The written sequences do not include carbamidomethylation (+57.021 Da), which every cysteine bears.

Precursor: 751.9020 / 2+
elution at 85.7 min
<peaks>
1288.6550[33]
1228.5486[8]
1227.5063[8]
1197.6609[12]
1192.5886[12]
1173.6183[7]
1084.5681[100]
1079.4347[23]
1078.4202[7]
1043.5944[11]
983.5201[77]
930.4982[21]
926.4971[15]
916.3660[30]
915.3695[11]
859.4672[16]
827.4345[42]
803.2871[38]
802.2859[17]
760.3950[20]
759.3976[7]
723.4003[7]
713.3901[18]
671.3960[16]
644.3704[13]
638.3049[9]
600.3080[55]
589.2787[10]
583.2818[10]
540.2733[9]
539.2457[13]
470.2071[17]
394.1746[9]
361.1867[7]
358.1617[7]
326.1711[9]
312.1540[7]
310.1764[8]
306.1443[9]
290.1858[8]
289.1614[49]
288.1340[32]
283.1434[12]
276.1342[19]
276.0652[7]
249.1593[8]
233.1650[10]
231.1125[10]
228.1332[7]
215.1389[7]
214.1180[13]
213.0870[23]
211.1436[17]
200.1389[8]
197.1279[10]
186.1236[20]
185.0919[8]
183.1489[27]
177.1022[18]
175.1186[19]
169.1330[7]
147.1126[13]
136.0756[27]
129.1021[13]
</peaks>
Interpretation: ASFITGVNLPVDGGR
Assignment confidence: 0.99
Mods: none | Molecular formula: C66H107N19O21 | Share of listed intensity explained: 39% | Bonds covered: 9 of 14 | Neutral mass: 1501.789 Da | Order not shown by the fragments: A1-F3, P10-D12
Peak labels: 175.1186 -> y1; 288.1340 -> b3-H2O; 289.1614 -> y3; 306.1443 -> b3; 312.1540 -> internal PVD; 583.2818 -> y6-NH3; 600.3080 -> y6; 713.3901 -> y7; 827.4345 -> y8; 926.4971 -> y9; 983.5201 -> y10; 1084.5681 -> y11; 1197.6609 -> y12
Further peaks fit a co-eluting peptide: AGFFYLGCDCYK, 2+, precursor 750.82. Ions: 147.1126 -> y1; 276.1342 -> b3; 310.1764 -> y2; 470.2071 -> y3; 802.2859 -> y6; 915.3695 -> y7

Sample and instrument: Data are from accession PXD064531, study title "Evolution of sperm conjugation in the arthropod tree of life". Sample conditions: organism: Cuerna striata; material: spermatostyles (pooled from several males); extract: SDS-PAGE gel slice, in-gel tryptic digest; fraction: gel slice 2. Enzyme used for proteolysis: trypsin. Acquisition was done on Orbitrap Fusion Lumos.